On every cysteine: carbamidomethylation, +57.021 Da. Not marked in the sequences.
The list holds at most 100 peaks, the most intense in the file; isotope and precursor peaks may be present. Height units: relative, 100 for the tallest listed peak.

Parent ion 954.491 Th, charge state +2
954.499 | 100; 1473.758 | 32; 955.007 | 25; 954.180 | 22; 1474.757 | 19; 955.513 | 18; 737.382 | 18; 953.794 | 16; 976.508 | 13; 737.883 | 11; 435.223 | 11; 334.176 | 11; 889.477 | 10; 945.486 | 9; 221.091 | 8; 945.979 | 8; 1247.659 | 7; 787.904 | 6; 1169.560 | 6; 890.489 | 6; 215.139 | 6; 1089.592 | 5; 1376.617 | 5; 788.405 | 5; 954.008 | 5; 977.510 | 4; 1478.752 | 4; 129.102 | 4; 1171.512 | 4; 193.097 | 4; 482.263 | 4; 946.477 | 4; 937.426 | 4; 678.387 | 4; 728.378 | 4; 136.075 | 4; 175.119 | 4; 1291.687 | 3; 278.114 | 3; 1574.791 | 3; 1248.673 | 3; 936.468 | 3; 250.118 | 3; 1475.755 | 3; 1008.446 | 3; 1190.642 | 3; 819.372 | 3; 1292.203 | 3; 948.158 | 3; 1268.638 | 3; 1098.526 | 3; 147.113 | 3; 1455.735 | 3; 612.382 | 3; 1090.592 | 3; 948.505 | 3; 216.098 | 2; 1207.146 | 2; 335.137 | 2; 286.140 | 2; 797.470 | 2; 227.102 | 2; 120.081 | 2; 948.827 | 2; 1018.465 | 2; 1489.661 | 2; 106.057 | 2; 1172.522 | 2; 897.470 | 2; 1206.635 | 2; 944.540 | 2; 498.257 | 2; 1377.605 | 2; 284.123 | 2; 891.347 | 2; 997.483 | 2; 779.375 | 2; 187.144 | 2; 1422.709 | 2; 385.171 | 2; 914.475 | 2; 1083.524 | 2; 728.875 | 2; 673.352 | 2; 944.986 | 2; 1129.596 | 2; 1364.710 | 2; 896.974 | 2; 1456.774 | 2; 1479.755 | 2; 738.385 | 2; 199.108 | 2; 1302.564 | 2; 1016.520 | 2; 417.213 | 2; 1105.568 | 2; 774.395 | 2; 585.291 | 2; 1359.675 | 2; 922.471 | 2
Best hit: GYLTPEGTISPNPVSFTK, firm, 99%
Modified residues: none
Bonds covered: 11 of 17
Residues the ladder does not order: G1-Y2, P5-E6, P11-N12, P13-V14, S15-T17
Identified fragments: 120.081: immonium F | 129.102: y1-H2O | 136.075: immonium Y | 147.113: y1 | 187.144: LT-CO internal | 193.097: a2 | 199.108: TP internal | 215.139: LT internal | 221.091: b2 | 227.102: PE internal | 284.123: PEG internal | 334.176: b3 | 385.171: TPEG internal | 417.213: b4-H2O | 435.223: b4 | 482.263: y4 | 498.257: PEGTI internal | 585.291: PEGTIS internal | 678.387: y6 | 728.378: y14-H2O^2 | 728.875: y14-H2O^2+i | 737.382: y14^2 | 737.883: y14^2+i | 738.385: y14^2+2i | 787.904: y15^2 | 788.405: y15^2+i | 889.477: y8 | 945.486: p-H2O^2 | 976.508: y9 | 977.510: y9+i | 1089.592: y10 | 1090.592: y10+i | 1190.642: y11 | 1247.659: y12 | 1359.675: y13-NH3 | 1455.735: y14-H2O | 1473.758: y14 | 1474.757: y14+i | 1475.755: y14+2i | 1574.791: y15

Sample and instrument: The proteins had been digested by trypsin. Instrument: Orbitrap Exploris 480; fragmentation: HCD.